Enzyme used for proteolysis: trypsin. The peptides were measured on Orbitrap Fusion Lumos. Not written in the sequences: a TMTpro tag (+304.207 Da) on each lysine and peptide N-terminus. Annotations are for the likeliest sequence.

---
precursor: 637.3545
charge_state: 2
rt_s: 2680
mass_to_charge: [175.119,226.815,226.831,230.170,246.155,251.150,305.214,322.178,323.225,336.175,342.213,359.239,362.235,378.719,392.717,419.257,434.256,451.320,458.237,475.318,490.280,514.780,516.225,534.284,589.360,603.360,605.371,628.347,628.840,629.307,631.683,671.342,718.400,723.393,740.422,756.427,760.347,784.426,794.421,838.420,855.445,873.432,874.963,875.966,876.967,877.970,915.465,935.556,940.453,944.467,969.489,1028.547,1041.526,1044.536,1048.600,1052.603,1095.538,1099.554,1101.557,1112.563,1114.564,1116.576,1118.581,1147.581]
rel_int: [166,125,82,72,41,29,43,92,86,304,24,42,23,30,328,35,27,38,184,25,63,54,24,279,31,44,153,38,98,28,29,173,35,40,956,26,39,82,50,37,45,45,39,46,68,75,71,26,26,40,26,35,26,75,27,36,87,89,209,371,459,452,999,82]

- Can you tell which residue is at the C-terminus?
  R = arginine.

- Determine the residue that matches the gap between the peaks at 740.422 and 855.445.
  The gap equals 115.023 and corresponds to aspartate (D), which has a residue mass of 115.027.

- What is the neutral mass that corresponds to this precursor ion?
  1272.694 Da, found by subtracting 1.00728 from the m/z and multiplying the difference by 2.

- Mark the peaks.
    175.119 y1 +R
  246.155 y2 +A
  359.239 y3 +L
  490.280 y4 +M
  603.360 y5 +L
  740.422 y6 +H
  855.445 y7 +D
  419.257 b1 +N
  534.284 b2 +D
  671.342 b3 +H
  784.426 b4 +L
  392.717 b4^2+
  915.465 b5 +M
  458.237 b5^2+
  1028.547 b6 +L
  514.780 b6^2+
  342.213 y3-NH3
  723.393 y6-NH3
  838.420 y7-NH3
  756.427 a4
  628.347 parent-H2O^2+
  628.840 parent-NH3^2+
  305.214 intact tag

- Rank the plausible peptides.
  NDHLMLAR
Conf.: 0.99
Other contenders: nothing close

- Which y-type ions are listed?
  y1, y2, y3, y4, y5, y6 and y7.

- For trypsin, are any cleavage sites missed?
  Zero missed sites.

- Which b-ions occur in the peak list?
  b1, b2, b3, b4, b5 and b6.